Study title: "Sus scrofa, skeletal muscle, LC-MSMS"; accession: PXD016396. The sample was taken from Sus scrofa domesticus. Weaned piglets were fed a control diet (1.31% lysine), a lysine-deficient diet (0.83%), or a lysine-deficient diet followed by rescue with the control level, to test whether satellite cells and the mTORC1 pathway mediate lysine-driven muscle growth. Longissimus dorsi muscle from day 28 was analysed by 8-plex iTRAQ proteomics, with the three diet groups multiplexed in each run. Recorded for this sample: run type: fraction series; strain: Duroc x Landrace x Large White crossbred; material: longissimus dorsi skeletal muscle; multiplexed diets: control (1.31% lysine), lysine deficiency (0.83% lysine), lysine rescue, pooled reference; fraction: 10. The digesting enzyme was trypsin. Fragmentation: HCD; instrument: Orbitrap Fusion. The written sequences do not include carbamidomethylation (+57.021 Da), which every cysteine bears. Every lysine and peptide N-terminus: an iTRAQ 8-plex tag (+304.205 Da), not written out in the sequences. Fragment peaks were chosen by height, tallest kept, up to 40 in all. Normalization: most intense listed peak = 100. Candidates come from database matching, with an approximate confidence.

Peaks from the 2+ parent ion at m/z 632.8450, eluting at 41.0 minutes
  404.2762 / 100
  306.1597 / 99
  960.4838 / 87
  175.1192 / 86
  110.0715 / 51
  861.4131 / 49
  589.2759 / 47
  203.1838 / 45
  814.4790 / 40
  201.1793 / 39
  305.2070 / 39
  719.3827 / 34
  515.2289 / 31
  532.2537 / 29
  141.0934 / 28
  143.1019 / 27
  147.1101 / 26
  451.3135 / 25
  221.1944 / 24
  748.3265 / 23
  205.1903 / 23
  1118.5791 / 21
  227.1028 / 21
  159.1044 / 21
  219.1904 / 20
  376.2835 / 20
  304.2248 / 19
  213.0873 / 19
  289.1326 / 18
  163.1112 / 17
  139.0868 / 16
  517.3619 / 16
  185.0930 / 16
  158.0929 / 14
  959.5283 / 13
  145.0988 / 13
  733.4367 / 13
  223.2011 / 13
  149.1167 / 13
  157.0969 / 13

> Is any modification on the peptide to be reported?
No, nothing to report.

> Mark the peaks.
y(1) = 175.12; y(2) = 306.16; y(4) = 532.25; y(6) = 748.33; y(7) = 861.41; b(1) = 404.28; b(2) = 517.36; b(4) = 733.44; b(6) = 959.53; y(1)-NH3 = 158.09; y(2)-NH3 = 289.13; y(4)-NH3 = 515.23; a(1) = 376.28; int. PE = 227.10

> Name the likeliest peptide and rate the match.
VLDTPEMR (confident)

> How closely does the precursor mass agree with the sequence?
With a calculated m/z of 632.8473, the error comes to -3.6 ppm.

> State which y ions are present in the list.
y1, y2, y4, y6 and y7.